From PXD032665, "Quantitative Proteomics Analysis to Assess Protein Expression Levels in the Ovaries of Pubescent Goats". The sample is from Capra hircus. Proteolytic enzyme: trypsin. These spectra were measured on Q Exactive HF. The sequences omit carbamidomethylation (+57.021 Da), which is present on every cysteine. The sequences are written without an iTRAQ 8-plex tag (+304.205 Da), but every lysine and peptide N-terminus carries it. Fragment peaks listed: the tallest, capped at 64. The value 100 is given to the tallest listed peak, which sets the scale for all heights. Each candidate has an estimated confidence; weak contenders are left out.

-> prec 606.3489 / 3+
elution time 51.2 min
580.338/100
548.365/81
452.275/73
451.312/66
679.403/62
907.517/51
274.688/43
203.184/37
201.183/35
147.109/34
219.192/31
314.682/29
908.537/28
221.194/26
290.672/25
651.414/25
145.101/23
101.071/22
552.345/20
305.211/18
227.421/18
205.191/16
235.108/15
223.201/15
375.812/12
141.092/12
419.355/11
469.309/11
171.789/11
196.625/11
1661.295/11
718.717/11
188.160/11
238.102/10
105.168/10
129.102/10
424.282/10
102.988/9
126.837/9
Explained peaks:
| m/z | ion |
|---|---|
| 580.34 | b2 |
| 548.37 | y2 |
| 452.28 | b1 |
| 451.31 | y1 |
| 679.40 | b3 |
| 907.52 | b5 |
| 274.69 | y2(2+) |
| 651.41 | a3 |
| 101.07 | imm(Q) |
| 552.35 | a2 |
| 305.21 | cleaved tag |
| 424.28 | a1 |
Plausible peptides:
* FQVLDFTNPK, 0.99
Chemical formula: C71[13C]14H133N19[15N]2O22
Calculated monoisotopic mass: 1816.0344 Da
Mass error: -5.3 ppm
Neutral mass: 1816.025 Da